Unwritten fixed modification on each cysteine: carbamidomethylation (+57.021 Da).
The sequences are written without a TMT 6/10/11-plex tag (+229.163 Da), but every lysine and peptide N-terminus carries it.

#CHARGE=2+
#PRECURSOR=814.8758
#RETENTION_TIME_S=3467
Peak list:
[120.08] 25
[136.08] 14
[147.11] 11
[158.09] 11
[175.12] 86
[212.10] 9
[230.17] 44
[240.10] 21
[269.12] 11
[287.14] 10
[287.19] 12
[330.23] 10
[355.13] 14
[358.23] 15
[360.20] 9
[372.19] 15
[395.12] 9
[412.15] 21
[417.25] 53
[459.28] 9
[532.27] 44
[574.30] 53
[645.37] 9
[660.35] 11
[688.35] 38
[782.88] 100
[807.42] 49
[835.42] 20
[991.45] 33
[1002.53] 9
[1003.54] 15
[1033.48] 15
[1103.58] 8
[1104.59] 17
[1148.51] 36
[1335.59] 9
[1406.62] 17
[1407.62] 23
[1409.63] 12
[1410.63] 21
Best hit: GATDNFM(+15.99)DDIER [0.99]
Intensity explained: 71%
Backbone bonds with an ion: 9 of 11
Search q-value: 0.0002
Protein: T-complex protein 1 subunit theta (CCT8, Q7K3J0)
Organism: Drosophila melanogaster
Precursor neutral mass: 1627.737 Da
Order taken from the database: M7-D8, I10-E11
Marked peaks: 120.08 immonium F, 158.09 y1-17, 175.12 y1, 230.17 whole tag, 287.14 y2-17, 287.19 b1, 330.23 a2, 358.23 b2, 417.25 y3, 459.28 b3, 532.27 y4, 574.30 b4, 660.35 a5, 688.35 b5, 782.88 precursor-64^2, 807.42 a6, 835.42 b6, 991.45 y8-64, 1033.48 b8-64, 1148.51 b9-64

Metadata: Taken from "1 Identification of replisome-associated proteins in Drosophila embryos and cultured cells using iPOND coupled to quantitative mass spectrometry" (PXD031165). Sample species: Drosophila melanogaster. Experimental condition: extract: iPOND streptavidin pull-down of EdU-labelled nascent chromatin; multiplexed conditions: EdU pulse and thymidine chase replicates. Digestion of the proteins employed trypsin. Fragmentation was carried out by HCD.